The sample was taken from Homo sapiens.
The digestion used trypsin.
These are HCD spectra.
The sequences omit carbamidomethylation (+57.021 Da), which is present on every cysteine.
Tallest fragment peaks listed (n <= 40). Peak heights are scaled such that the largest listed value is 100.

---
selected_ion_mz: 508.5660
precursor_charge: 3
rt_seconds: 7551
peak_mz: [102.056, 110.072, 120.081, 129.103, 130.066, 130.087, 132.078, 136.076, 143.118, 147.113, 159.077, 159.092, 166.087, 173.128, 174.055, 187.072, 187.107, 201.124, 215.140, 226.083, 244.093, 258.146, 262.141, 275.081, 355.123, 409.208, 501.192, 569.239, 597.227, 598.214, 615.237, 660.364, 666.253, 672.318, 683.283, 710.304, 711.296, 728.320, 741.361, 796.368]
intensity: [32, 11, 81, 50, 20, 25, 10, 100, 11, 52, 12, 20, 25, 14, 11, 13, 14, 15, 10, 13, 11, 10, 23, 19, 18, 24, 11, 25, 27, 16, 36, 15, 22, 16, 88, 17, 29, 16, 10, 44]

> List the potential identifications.
  QNEENILNCFDK - confident

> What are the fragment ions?
E immonium 102.056; F immonium 120.081; y1-H2O 129.103; y1-NH3 130.087; y1 147.113; b2-NH3 226.083; int(NE) 244.093; y2 262.141; int(NC) 275.081; b3-NH3 355.123; y3 409.208; b4 501.192; y4 569.239; b5-H2O 597.227; b5-NH3 598.214; b5 615.237; y5-NH3 666.253; y5 683.283; b6-H2O 710.304; b6-NH3 711.296; b6 728.320; y6 796.368

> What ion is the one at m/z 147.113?
m/z 147.113 represents y1, namely the last residue (K), charge 1+.

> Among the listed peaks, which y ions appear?
y1, y2, y3, y4, y5 and y6.